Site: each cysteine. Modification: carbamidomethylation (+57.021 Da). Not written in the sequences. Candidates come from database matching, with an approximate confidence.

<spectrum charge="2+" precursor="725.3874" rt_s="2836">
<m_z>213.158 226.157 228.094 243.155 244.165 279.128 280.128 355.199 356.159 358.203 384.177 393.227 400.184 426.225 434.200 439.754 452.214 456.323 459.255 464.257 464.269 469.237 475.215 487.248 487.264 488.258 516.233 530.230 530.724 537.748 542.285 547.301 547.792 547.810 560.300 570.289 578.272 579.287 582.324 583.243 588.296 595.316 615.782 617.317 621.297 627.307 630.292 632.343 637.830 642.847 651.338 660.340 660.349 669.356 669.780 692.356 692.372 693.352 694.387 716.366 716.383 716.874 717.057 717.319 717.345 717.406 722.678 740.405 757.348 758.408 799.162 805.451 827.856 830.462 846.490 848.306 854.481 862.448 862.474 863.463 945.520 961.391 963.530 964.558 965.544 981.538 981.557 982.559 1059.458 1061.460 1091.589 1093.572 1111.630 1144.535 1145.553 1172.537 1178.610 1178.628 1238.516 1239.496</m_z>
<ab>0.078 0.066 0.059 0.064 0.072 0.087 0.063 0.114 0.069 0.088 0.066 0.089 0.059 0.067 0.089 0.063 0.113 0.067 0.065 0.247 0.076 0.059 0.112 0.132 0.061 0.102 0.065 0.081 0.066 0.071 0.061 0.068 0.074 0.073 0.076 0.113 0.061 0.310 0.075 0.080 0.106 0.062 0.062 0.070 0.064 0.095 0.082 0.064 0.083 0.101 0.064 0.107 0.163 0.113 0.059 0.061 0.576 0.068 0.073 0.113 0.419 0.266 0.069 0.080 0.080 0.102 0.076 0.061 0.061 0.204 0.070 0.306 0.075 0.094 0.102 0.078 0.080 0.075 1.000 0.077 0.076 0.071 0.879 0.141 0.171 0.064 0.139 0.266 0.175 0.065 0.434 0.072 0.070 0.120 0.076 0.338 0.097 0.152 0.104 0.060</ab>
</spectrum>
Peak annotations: 393.227 (y3 +FAR), 464.257 (y4 +A), 579.287 (y5 +D), 692.372 (y6 +I), 805.451 (y7 +I), 862.474 (y8 +G), 963.530 (y9 +T), 1091.589 (y10 +Q), 1178.610 (y11 +S), 487.248 (b5), 588.296 (b6 +T), 758.408 (b8 +GI), 945.520 (y9-18), 660.340 (y13-17^2), 469.237 (b5-18), 570.289 (b6-18), 627.307 (b7-18), 740.405 (b8-18), 244.165 (a3), 459.255 (a5), 560.300 (a6), 716.383 (prec-18^2), 716.874 (prec-17^2)
Match: IGTSQTGIIDAFAR, 99%
Calculated mass: 1448.7623 Da; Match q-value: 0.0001; Source protein: ribonucleoside-triphosphate reductase (thioredoxin) (NEF87_002930, A0ABY6HT05); Precursor neutral mass: 1448.760 Da; Stretches of unproven order: I1-T3, F12-R14

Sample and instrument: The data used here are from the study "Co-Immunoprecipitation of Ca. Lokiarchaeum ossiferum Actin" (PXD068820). Origin (species): Candidatus Lokiarchaeum ossiferum. Cleaved with trypsin. Measured on timsTOF HT.